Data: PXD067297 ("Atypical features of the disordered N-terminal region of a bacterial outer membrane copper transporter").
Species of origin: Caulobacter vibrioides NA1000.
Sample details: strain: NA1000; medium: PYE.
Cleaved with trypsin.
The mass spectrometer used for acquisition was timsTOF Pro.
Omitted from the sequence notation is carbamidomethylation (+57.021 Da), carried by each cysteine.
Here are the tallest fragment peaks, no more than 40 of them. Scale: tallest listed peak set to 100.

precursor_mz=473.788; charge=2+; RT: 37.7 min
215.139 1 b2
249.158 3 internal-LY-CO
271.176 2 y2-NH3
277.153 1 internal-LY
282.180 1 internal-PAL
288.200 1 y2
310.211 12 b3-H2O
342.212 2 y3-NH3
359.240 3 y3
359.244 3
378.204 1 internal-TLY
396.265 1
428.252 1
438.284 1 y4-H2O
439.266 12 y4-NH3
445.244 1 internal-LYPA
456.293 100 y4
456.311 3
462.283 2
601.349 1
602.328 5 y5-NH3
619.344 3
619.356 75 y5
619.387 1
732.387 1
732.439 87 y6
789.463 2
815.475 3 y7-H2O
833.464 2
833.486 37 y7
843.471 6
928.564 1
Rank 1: LTLYPALR (0.99)
Modifications: none; Theoretical neutral mass: 945.5648 Da; Matched intensity: 93%; Cleavages seen: 6 of 7; Organism: Caulobacter vibrioides; Observed mass: 945.561 Da; Residues whose order the peaks leave open: L7-R8